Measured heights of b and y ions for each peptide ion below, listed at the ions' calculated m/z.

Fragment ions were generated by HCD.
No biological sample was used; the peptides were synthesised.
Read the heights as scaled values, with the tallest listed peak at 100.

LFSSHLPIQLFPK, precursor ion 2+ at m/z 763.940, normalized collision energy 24
[
147.113	3 y1
244.166	83 y2
261.160	10 b2
348.192	2 b3
391.234	19 y3
504.318	6 y4
512.285	10 b9²⁺
546.832	14 y9²⁺
568.827	13 b10²⁺
572.283	25 b5
590.348	12 y10²⁺
632.377	4 y5
633.864	42 y11²⁺
642.361	3 b11²⁺
685.367	75 b6
707.398	15 y12²⁺
745.461	2 y6
842.513	100 y7
895.504	5 b8
955.598	31 y8
1023.562	10 b9
1092.656	13 y9
1136.646	15 b10
1179.688	4 y10
1266.720	12 y11
1283.715	50 b11
]

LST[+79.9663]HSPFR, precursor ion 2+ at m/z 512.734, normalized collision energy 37
[
175.119	24 y1
201.123	7 b2
322.169	35 y5²⁺
382.137	2 b3
419.240	51 y3
456.192	2 y7²⁺
506.272	100 y4
643.331	35 y5
]

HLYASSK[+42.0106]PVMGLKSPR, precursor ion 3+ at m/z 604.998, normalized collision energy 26
[
175.119	2 y1
251.150	66 b2
272.172	5 y2
300.695	1 y5²⁺
329.206	2 y6²⁺
359.204	10 y3
394.726	10 y7²⁺
414.214	8 b3
415.214	6 b7²⁺
463.740	6 b8²⁺
485.251	5 b4
487.299	7 y4
492.787	37 y9²⁺
513.274	7 b9²⁺
572.283	6 b5
577.839	5 y10²⁺
600.383	2 y5
607.305	2 b11²⁺
621.355	7 y11²⁺
657.404	30 y6
659.315	5 b6
664.871	16 y12²⁺
700.390	26 y13²⁺
781.922	100 y14²⁺
788.445	30 y7
829.420	34 b7
838.464	25 y15²⁺
887.513	6 y8
984.566	56 y9
1025.542	6 b9
]

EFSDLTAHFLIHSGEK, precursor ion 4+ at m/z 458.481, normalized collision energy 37
[
147.113	43 y1
276.155	8 y2
277.118	3 b2
279.138	18 y5²⁺
333.177	32 y3
335.680	6 y6²⁺
356.526	11 y9³⁺
380.205	17 y10³⁺
392.222	2 y7²⁺
413.888	5 y11³⁺
420.209	100 y4
451.582	2 y12³⁺
465.756	10 y8²⁺
534.285	85 y9²⁺
557.268	93 y5
569.804	21 y10²⁺
620.328	35 y11²⁺
670.352	46 y6
676.870	14 y12²⁺
734.383	9 y13²⁺
783.436	61 y7
930.504	87 y8
1067.563	15 y9
1138.600	5 y10
]

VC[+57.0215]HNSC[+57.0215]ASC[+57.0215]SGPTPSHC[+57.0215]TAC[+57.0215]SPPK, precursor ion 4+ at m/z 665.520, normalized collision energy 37
[
147.113	7 y1
171.113	15 y3²⁺
244.166	39 y2
260.106	4 b2
299.624	7 b5²⁺
341.218	100 y3
379.639	6 b6²⁺
397.165	17 b3
415.158	4 b7²⁺
428.250	16 y4
458.674	6 b8²⁺
480.552	5 y13³⁺
511.208	13 b4
529.231	27 y9²⁺
572.747	9 y10²⁺
588.281	6 y5
598.240	16 b5
621.274	73 y11²⁺
659.318	9 y6
671.798	10 y12²⁺
720.324	12 y13²⁺
748.835	22 y14²⁺
758.271	15 b6
760.366	12 y7
792.351	29 y15²⁺
829.308	17 b7
872.366	12 y16²⁺
915.882	6 y17²⁺
920.396	26 y8
1057.455	11 y9
1144.487	10 y10
1241.540	31 y11
1342.588	4 y12
]